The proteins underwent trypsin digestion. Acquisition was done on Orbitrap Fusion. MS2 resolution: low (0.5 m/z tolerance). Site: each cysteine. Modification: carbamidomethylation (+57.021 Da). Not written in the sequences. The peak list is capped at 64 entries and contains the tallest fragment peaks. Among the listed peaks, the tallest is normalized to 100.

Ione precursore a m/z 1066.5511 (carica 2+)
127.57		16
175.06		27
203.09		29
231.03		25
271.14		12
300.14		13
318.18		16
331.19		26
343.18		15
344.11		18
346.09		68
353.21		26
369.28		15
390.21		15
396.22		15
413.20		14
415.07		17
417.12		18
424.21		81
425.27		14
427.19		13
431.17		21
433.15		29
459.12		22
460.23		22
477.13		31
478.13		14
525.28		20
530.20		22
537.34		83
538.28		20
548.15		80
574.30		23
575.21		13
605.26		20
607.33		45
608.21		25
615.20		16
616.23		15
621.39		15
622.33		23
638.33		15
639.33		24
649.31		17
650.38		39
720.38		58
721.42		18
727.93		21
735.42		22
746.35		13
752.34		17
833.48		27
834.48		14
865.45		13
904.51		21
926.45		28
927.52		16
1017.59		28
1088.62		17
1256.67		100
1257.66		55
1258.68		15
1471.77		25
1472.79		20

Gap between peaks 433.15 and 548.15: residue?
Peak-to-peak difference 115.00; matches aspartate (D), residue mass 115.03.

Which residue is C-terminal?
The residue is lysine (K).

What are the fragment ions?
[(331.19, "y(3)"), (460.23, "y(4)"), (607.33, "y(5)"), (720.38, "y(6)"), (833.48, "y(7)"), (904.51, "y(8)"), (1017.59, "y(9)"), (1088.62, "y(10)"), (1256.67, "y(12)"), (1471.77, "y(14)"), (203.09, "b(2)"), (318.18, "b(3)"), (433.15, "b(4)"), (548.15, "b(5)"), (300.14, "b(3)-H2O"), (415.07, "b(4)-H2O"), (530.20, "b(5)-H2O"), (175.06, "a(2)"), (721.42, "y(6) 13C"), (834.48, "y(7) 13C"), (1257.66, "y(12) 13C"), (1472.79, "y(14) 13C")]

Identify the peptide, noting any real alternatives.
  AMDDDINTPAALAILFELAK - 0.99

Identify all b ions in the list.
b2, b3, b4 and b5.

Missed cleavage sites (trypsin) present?
No, none.